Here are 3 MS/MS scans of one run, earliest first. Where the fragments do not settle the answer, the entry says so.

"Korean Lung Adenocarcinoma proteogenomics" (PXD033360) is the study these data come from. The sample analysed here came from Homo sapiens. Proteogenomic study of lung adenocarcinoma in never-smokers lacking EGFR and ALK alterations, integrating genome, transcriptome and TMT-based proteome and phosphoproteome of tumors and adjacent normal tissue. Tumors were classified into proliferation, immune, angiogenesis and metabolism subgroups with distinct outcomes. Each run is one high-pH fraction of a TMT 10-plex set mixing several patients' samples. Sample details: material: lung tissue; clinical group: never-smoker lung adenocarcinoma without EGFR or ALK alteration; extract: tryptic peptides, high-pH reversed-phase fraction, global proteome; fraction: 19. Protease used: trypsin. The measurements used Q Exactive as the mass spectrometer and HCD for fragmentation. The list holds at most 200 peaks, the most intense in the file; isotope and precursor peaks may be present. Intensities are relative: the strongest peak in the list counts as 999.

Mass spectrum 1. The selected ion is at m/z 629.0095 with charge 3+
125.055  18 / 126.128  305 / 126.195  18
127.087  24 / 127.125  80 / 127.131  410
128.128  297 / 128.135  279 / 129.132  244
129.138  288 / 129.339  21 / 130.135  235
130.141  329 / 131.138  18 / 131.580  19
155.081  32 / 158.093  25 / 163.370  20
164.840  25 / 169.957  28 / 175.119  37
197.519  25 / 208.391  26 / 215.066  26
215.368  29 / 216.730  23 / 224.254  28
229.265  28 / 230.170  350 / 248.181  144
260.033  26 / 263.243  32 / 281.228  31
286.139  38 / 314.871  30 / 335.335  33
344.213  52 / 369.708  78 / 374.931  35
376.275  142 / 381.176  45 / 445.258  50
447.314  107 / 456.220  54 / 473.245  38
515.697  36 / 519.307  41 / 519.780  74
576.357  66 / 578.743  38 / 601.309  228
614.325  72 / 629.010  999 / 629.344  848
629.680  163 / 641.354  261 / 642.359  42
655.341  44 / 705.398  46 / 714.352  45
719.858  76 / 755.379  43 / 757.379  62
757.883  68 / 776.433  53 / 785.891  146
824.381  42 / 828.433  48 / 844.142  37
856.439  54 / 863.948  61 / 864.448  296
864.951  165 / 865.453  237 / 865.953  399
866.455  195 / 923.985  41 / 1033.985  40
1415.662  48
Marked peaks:
376.275 y1 +K[TMT6plex]
447.314 y2 +A
576.357 y3 +E
705.398 y4 +E
776.433 y5 +A
614.325 y10^2+
344.213 b1 +[TMT6plex]-N
445.258 b2 +T
519.780 b8^2+
655.341 b11^2+ +AAE
719.858 b12^2+ +E
755.379 b13^2+ +A
641.354 b4-17
369.708 b5-17^2+
629.010 precursor^3+
381.176 int PPGE
230.170 whole tag
126.128 reporter
127.125 reporter
127.131 reporter
128.128 reporter
128.135 reporter
129.132 reporter
129.138 reporter
130.135 reporter
130.141 reporter
131.138 reporter
629.344 precursor^3+ isotope
629.680 precursor^3+ 2nd isotope
642.359 b4-17 isotope
Call: [TMT6plex]-NTGRPPGEAAEEAK[TMT6plex] (very strong)
Species: Homo sapiens
Neutral mass: 1884.007 Da

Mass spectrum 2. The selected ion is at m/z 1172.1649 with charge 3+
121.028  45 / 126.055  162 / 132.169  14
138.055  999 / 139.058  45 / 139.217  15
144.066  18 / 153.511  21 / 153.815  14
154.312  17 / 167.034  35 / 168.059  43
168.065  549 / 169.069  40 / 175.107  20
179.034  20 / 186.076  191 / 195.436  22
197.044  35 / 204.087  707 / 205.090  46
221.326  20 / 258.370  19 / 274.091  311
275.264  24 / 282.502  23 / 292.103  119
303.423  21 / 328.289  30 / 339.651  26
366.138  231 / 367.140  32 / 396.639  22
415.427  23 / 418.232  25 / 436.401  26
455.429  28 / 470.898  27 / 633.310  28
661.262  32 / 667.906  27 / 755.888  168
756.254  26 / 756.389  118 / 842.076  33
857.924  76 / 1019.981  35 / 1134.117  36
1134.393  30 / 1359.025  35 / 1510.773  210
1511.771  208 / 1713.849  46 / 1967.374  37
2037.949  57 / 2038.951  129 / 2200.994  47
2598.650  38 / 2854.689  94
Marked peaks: nothing assigned
Call: no confident match
Neutral mass: 3513.473 Da

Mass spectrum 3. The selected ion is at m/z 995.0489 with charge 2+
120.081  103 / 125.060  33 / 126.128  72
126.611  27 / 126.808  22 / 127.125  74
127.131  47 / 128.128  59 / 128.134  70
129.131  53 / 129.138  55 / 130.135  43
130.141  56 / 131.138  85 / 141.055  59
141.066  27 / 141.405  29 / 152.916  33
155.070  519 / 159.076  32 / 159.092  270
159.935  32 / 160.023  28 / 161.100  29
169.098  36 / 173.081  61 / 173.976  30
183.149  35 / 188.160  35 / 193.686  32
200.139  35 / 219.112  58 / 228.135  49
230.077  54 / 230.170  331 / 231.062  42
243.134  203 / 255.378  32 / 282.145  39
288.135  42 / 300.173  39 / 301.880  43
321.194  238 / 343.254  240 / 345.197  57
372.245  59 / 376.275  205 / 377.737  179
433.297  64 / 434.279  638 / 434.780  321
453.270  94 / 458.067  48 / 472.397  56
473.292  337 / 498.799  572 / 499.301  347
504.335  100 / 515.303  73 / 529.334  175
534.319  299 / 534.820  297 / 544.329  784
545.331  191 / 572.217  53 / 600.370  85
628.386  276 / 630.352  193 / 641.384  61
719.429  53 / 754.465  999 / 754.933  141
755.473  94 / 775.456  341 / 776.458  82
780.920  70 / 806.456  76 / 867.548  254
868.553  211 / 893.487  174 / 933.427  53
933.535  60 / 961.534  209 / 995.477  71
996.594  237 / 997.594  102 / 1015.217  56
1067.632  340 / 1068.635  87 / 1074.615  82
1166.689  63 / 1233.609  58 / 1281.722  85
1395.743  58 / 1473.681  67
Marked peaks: nothing assigned
Call: no confident match
Neutral mass: 1988.083 Da